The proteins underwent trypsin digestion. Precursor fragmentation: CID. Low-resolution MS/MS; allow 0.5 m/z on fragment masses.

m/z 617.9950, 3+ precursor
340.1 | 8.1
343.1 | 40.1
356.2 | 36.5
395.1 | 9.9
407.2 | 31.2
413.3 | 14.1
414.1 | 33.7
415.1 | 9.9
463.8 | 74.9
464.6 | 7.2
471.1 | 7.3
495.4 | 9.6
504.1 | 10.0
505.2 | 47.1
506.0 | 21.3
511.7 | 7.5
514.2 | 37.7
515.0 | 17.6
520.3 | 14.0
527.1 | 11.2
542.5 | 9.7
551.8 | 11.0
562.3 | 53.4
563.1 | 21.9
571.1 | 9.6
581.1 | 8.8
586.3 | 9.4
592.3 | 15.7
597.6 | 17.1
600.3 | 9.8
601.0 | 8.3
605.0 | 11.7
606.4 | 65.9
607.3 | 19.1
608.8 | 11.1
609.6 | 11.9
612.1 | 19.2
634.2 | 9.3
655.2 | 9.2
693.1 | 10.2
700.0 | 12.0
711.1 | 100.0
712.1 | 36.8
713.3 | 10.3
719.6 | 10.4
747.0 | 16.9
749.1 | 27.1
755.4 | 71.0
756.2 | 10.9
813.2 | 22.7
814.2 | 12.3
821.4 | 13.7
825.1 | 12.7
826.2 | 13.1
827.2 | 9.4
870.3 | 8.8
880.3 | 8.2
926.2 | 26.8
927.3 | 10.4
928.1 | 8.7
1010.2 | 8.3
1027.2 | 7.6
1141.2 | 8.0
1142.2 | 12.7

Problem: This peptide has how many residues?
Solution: Its length is 17 residues.

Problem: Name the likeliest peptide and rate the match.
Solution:
1. HGDYINIITNPSLAPAR - secure

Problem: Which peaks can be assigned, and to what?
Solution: 343.1 -> y3 | 356.2 -> y7++ | 407.2 -> b7++ | 413.3 -> y8++ | 414.1 -> y4 | 415.1 -> y4 isotope | 463.8 -> y9++ or b8++ | 505.2 -> b9-H2O++ | 514.2 -> b9++ | 520.3 -> y10++ | 527.1 -> y5 | 562.3 -> b10-H2O++ | 571.1 -> b10++ | 612.1 -> prec-H2O+++ | 634.2 -> y12++ | 693.1 -> y7-H2O | 700.0 -> b6 | 711.1 -> y7 | 712.1 -> y7 isotope | 719.6 -> b13++ | 755.4 -> b14++ | 813.2 -> b7 | 814.2 -> b7 isotope | 825.1 -> y8 | 926.2 -> y9 or b8 | 1027.2 -> b9 | 1141.2 -> b10